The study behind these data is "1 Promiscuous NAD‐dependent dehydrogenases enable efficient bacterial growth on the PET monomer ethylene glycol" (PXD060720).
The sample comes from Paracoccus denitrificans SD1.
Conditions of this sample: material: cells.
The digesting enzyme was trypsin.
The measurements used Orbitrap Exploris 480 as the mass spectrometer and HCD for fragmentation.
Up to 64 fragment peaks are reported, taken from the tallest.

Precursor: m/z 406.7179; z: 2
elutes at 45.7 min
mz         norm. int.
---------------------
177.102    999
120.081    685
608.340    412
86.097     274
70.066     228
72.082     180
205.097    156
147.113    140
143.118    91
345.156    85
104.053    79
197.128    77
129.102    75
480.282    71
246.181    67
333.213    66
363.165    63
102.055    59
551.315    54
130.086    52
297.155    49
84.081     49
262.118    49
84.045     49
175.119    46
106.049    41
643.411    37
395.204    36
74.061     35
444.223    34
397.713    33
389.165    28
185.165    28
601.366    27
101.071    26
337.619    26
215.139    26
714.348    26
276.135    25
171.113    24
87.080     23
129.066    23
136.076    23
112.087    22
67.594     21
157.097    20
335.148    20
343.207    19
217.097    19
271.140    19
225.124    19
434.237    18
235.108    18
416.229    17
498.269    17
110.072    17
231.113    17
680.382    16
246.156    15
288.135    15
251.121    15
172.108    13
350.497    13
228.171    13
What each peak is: immonium V 72.082, immonium K-NH3 84.081, GA-CO internal 101.071, immonium F 120.081, GA internal 129.066, y1-H2O 129.102, y1-NH3 130.086, y1 147.113, a2 177.102, b2 205.097, FS-H2O internal 217.097, y2-H2O 228.171, FS internal 235.108, y2 246.181, b3 262.118, FGA internal 276.135, y3 333.213, GAFS internal 363.165, parent-H2O++ 397.713, y4 480.282, y5 551.315, y6 608.340
Hits:
1. GFGAFSVK (confident)
Mods: none | Formula: C39H57N9O10 | Calculated monoisotopic mass: 811.4228 Da | Precursor error: -2.0 ppm | Backbone bonds with an ion: 6 of 7 | Protein match: Integration host factor subunit beta (ihfB, A1B8K9) | Precursor neutral mass: 811.421 Da